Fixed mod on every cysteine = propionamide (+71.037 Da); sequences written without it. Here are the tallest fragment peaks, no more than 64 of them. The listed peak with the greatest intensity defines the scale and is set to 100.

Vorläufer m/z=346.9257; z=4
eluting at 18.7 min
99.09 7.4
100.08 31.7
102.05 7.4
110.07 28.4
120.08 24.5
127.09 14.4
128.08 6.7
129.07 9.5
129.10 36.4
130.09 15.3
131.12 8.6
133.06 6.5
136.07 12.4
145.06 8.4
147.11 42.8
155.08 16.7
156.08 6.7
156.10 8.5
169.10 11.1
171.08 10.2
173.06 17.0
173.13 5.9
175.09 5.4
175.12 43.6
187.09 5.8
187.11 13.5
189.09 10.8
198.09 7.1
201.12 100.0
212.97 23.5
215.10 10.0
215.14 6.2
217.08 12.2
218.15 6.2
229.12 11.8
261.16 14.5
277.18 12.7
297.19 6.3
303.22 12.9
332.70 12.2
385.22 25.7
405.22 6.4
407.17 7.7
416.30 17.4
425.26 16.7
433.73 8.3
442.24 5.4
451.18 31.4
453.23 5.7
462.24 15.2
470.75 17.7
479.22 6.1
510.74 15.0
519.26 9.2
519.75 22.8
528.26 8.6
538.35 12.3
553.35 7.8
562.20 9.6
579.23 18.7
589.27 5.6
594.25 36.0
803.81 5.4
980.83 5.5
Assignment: DITDGNSEHLKR
Estimated confidence: 99%
Next best: none found
PTMs: none; Error: -0.4 ppm; Taxon: Bos taurus; Neutral mass: 1383.674 Da
Fragment assignments: [(175.12, "y_1"), (303.22, "y_2"), (416.30, "y_3"), (553.35, "y_4"), (277.18, "y_4^2+"), (385.22, "y_6^2+"), (442.24, "y_7^2+"), (470.75, "y_8^2+"), (528.26, "y_9^2+"), (229.12, "b_2"), (332.70, "y_5-H2O^2+"), (433.73, "y_7-NH3^2+"), (462.24, "y_8-NH3^2+"), (519.26, "y_9-H2O^2+"), (519.75, "y_9-NH3^2+"), (201.12, "a_2"), (102.05, "E immonium"), (110.07, "H immonium")]

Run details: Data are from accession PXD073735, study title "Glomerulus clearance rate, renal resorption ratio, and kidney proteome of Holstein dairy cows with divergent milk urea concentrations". The sample was obtained from Bos taurus. The sample: strain: German Holstein; material: kidney cortex and medulla; medium: total mixed ration, 15% crude protein. Proteolysis: trypsin. The data come from Q Exactive HF.